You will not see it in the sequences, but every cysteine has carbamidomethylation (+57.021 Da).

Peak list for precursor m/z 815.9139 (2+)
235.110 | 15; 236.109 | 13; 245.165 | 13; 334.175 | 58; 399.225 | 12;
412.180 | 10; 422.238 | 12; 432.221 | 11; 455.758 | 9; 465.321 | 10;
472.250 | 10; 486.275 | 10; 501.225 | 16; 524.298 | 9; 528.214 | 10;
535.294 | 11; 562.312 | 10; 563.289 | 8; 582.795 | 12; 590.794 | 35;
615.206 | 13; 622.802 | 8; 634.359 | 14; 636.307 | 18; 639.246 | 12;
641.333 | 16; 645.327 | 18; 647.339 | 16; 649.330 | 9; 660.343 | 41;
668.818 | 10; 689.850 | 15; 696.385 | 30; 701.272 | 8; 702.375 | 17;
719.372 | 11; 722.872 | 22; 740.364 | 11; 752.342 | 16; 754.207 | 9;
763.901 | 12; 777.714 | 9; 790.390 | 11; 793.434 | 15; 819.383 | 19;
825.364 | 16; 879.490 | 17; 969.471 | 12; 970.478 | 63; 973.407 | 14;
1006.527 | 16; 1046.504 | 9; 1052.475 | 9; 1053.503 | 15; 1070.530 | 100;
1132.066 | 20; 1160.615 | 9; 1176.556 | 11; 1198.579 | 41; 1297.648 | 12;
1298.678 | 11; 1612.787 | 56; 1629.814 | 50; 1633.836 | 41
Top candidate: AYVVQTGDTM[Oxidation]FAIAK - 99%
Modifications: oxidation on M10; Precursor mass error: +3.7 ppm; Explained intensity: 32%; Species: Caulobacter vibrioides; Neutral mass: 1629.813 Da; Stretches of unproven order: A1-Y2, D8-T9, M10-K15
Peak labels: [(1070.530, "y10"), (334.175, "b3"), (1198.579, "y11"), (590.794, "y11-H2O^2+"), (696.385, "y6"), (645.327, "b6-NH3"), (1006.527, "y10-CH4SO"), (235.110, "b2"), (1053.503, "y10-NH3"), (689.850, "y13-H2O^2+"), (969.471, "y9"), (1297.648, "y12"), (719.372, "b7"), (649.330, "y12^2+")]

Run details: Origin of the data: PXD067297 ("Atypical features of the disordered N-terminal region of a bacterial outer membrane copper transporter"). This one is from Caulobacter vibrioides NA1000. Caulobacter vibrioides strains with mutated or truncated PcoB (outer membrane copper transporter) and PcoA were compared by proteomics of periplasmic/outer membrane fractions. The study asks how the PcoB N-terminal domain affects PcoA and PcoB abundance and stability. Sample details: strain: NA1000; medium: PYE. Proteins were digested with trypsin. Acquisition instrument: timsTOF Pro.